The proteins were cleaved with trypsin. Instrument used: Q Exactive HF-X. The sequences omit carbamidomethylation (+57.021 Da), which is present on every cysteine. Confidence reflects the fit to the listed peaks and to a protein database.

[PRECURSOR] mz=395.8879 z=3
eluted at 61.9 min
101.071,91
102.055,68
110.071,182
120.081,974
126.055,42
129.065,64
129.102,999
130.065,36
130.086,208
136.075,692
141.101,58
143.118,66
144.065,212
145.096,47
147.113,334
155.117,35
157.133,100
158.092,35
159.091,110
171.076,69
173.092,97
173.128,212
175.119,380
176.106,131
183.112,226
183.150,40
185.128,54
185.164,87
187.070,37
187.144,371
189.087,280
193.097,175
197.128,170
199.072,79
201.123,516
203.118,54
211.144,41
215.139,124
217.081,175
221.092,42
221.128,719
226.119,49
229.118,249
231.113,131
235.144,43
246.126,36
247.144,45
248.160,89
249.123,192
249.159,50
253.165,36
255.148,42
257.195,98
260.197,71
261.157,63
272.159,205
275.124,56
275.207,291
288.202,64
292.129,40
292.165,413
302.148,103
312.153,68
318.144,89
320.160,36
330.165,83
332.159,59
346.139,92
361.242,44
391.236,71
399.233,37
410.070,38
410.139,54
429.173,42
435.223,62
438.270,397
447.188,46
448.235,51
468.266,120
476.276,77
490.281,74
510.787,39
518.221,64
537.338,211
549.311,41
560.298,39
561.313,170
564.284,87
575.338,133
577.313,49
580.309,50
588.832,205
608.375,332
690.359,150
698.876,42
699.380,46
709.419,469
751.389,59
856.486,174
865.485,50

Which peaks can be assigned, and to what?
147.113 y1 +K; 275.207 y2 +K; 438.270 y3 +Y; 537.338 y4 +V; 608.375 y5 +A; 709.419 y6 +T; 856.486 y7 +F; 229.118 b2 +LD; 330.165 b3 +T; 129.102 y1-H2O; 130.086 y1-NH3; 257.195 y2-H2O; 312.153 b3-H2O; 201.123 a2; 272.159 int(TAV); 302.148 int(FTA-H2O); 320.160 int(FTA); 391.236 int(VYK); 435.223 int(TAVY); 120.081 imm(F); 136.075 imm(Y)

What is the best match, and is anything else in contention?
LDTFTAVYKK (0.99)

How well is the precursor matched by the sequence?
Calculated m/z 395.8887 implies an error of -1.9 ppm.

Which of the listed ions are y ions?
y1, y2, y3, y4, y5, y6 and y7.

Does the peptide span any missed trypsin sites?
1, C-terminal to K9.